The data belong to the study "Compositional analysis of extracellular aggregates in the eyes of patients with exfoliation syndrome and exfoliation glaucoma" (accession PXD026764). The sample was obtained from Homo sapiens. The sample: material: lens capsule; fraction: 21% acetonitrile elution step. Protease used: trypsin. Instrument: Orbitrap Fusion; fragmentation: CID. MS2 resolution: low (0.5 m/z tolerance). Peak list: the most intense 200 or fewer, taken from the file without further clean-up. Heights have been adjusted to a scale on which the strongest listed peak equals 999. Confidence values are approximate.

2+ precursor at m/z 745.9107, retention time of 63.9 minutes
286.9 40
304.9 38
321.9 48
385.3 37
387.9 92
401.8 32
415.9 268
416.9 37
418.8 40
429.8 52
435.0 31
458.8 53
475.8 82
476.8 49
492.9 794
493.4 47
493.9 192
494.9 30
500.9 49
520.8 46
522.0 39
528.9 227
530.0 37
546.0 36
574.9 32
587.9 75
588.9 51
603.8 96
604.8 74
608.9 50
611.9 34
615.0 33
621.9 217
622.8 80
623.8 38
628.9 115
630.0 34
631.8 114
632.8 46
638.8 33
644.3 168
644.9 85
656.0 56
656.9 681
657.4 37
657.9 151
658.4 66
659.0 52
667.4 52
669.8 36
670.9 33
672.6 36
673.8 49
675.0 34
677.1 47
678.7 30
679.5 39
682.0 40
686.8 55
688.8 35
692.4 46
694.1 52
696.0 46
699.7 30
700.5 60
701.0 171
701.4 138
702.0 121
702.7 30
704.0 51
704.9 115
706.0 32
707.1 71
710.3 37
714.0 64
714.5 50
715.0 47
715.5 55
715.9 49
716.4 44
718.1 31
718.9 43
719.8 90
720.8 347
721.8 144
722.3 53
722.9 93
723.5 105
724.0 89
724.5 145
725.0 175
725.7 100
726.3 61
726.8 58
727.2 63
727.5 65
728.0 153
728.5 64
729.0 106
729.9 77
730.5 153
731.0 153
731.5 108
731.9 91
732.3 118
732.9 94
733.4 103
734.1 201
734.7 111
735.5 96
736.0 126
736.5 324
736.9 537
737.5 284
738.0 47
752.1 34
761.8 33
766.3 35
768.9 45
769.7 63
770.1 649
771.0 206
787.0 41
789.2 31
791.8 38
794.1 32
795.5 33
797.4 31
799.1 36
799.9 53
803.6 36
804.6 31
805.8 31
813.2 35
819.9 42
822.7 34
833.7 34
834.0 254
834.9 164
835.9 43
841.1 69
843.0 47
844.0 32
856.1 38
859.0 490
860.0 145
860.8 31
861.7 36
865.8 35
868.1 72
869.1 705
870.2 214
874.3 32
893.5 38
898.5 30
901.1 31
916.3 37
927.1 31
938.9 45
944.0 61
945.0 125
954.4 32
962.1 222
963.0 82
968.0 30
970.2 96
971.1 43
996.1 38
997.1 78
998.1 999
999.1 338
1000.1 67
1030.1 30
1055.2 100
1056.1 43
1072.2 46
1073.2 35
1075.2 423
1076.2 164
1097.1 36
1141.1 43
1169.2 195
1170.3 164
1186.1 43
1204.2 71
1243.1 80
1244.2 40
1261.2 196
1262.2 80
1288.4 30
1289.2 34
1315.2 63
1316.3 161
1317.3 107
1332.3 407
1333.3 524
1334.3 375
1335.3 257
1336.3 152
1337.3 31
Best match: [TMT6plex]-GQ[Deamidated]LQLVEGNFR, very likely
Molecular formula: C63[13C]4H108N17[15N]O20
Explained intensity: 40%
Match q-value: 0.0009
Protein: Laminin subunit alpha-5 (LAMA5, O15230)
Taxon: Homo sapiens
Fragment matches: 286.9 b1, 321.9 y2, 387.9 a2, 415.9 b2, 416.9 b2 iso1, 418.8 y3-NH3, 475.8 y4-NH3, 492.9 y4, 528.9 b3, 530.0 b3 iso1, 621.9 y5, 622.8 y5 iso1, 628.9 a4, 656.9 b4, 704.0 y6-NH3, 736.9 prec-H2O++, 752.1 b5-H2O, 770.1 b5, 771.0 b5 iso1, 834.0 y7, 834.9 y7 iso1, 869.1 b6, 870.2 b6 iso1, 962.1 y8, 963.0 y8 iso1, 970.2 a7, 998.1 b7, 999.1 b7 iso1, 1055.2 b8, 1056.1 b8 iso1, 1075.2 y9, 1076.2 y9 iso1, 1169.2 b9, 1170.3 b9 iso1, 1204.2 y10, 1316.3 b10, 1317.3 b10 iso1